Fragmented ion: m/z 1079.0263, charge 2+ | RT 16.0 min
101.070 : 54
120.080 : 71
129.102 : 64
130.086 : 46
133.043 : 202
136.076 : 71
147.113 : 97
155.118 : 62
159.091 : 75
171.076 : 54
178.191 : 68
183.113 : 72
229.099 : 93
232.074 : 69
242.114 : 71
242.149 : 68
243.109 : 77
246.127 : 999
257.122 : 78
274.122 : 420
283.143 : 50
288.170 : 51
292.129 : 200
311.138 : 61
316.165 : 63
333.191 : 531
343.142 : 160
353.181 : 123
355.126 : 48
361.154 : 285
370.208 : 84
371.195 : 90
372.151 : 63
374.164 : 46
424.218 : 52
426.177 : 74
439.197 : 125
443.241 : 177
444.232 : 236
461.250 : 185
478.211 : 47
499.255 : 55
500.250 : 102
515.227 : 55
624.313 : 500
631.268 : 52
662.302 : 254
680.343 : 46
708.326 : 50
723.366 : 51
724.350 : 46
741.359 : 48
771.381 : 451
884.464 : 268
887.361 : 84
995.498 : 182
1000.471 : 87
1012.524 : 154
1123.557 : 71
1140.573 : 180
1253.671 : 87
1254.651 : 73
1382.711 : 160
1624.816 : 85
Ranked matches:
1. C[+57.0215]LSTANQELQQLFYQWK, 99%
Mods: carbamidomethylation on C1; Molecular formula: C97H145N25O29S; Monoisotopic mass: 2156.0361 Da; Bonds covered: 13 of 16; Observed mass: 2156.038 Da
Annotated peaks: {"101.070": "Q immonium", "120.080": "F immonium", "129.102": "y1-H2O", "130.086": "y1-NH3", "133.043": "a1", "136.076": "Y immonium", "147.113": "y1", "159.091": "W immonium", "242.149": "int(LQ)", "243.109": "int(NQ)", "246.127": "a2", "257.122": "int(QQ)", "274.122": "b2", "283.143": "int(FY-CO)", "292.129": "int(YQ)", "311.138": "int(FY)", "316.165": "y2-NH3", "333.191": "y2", "343.142": "b3-H2O", "353.181": "int(QEL-H2O)", "361.154": "b3", "370.208": "int(LQQ)", "371.195": "int(QEL)", "372.151": "int(NQE)", "374.164": "int(STAN)", "439.197": "int(FYQ)", "443.241": "y3-H2O", "461.250": "y3", "478.211": "int(YQW)", "515.227": "b5-H2O", "624.313": "y4", "771.381": "y5", "884.464": "y6", "887.361": "b8-NH3", "995.498": "y7-NH3", "1012.524": "y7", "1123.557": "y8-NH3", "1140.573": "y8", "1253.671": "y9", "1382.711": "y10", "1624.816": "y12"}

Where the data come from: Proteins were proteolysed with trypsin. Data acquired on Orbitrap Fusion Lumos.